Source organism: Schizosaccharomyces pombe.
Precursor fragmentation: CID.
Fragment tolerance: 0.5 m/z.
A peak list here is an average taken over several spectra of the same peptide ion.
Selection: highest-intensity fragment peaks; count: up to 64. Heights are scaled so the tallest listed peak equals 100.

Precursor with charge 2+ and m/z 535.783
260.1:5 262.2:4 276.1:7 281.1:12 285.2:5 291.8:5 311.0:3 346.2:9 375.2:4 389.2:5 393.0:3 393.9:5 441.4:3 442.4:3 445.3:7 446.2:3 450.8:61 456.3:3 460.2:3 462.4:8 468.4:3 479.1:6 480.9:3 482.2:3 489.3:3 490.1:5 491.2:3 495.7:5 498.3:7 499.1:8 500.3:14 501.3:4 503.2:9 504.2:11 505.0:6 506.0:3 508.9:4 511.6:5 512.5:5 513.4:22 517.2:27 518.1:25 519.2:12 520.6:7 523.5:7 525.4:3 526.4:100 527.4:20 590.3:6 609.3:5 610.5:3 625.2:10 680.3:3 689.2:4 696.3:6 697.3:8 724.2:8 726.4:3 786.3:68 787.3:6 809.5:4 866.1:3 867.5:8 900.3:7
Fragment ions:
- y2, 262.2
- y5, 590.3
- y6, 689.2
- y7, 786.3
- y8, 900.3
- y8++, 450.8
- b3, 285.2
- b6, 609.3
- b7, 680.3
- precursor-H2O++, 526.4
- y7 13C, 787.3
Candidate peptides:
#1 GLNPVQAESR (0.99)
Modifications: none; Formula: C44H75N15O16; Calculated mass: 1069.5516 Da; Matched intensity: 42%; Organism: Schizosaccharomyces pombe